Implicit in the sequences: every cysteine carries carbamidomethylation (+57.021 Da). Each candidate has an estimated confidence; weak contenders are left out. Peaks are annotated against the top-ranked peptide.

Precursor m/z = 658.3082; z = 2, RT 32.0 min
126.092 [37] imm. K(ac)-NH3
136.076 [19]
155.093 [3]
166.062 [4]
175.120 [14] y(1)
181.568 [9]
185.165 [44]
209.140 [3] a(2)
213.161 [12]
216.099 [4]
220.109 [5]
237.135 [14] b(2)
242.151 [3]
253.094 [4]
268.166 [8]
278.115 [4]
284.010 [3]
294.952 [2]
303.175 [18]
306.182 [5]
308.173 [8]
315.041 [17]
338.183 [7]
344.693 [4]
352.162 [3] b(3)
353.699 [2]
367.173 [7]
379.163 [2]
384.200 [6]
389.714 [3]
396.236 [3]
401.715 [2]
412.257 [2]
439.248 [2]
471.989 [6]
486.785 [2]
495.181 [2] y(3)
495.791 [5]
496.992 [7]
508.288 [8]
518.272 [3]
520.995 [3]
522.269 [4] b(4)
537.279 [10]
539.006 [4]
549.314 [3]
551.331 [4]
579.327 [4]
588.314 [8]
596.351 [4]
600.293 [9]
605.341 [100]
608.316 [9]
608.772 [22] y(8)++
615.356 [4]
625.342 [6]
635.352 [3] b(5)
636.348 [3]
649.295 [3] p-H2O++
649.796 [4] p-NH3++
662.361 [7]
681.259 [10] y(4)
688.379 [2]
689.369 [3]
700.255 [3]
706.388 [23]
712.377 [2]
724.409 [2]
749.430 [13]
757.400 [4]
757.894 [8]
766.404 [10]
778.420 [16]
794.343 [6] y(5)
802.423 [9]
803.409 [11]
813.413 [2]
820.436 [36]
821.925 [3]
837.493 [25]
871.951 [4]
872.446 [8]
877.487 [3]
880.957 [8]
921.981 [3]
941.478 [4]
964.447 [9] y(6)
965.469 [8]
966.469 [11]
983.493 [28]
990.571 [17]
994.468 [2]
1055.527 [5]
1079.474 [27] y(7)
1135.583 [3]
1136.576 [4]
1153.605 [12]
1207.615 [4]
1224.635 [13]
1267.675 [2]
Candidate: VHDK[+42.0106]IWCCR
Confidence: very high
Lower-ranked matches: none
Modified residues: acetylation on K4 | Calculated monoisotopic mass: 1314.5961 Da | Bond coverage: 7 of 8 | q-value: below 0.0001 | Protein match: Proteasome subunit beta type-1 (PRE3, P38624) | Taxon: Saccharomyces cerevisiae | Observed mass: 1314.602 Da | Order not shown by the fragments: none

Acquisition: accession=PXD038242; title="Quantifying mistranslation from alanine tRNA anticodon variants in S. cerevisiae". The sample under study is from Saccharomyces cerevisiae. The sample: material: cells; medium: medium lacking leucine and uracil. Digestion protease: trypsin. MS instrument: Orbitrap Eclipse | fragmentation: HCD.